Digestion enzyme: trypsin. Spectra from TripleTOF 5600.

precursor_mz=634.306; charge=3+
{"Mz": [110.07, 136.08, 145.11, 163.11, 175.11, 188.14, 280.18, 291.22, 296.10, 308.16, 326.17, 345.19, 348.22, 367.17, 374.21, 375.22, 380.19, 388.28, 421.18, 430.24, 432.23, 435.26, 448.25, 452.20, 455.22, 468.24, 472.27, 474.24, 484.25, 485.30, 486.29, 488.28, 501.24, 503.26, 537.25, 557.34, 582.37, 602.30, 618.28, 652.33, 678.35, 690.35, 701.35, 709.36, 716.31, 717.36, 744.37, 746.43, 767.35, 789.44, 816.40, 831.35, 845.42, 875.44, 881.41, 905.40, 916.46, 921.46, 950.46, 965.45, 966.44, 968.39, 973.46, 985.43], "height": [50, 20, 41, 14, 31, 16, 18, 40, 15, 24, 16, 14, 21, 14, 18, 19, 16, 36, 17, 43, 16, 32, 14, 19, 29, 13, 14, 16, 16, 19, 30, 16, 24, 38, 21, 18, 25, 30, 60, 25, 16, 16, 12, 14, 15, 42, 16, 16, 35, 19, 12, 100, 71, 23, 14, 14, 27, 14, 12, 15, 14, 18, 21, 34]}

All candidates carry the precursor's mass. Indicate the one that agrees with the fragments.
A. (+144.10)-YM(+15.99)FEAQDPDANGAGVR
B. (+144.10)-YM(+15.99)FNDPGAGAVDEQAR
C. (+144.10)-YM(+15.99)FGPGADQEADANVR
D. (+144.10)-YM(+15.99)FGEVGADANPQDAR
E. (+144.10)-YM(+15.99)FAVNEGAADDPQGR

B, which is (+144.10)-YM(+15.99)FNDPGAGAVDEQAR.

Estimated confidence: 0.90
Annotation: 136.08 -> imm(Y), 145.11 -> tag ion, 280.18 -> a1, 374.21 -> y3, 503.26 -> y4, 618.28 -> y5, 716.31 -> b4, 717.36 -> y6, 831.35 -> b5, 845.42 -> y8, 916.46 -> y9, 968.39 -> b7-NH3, 973.46 -> y10, 985.43 -> b7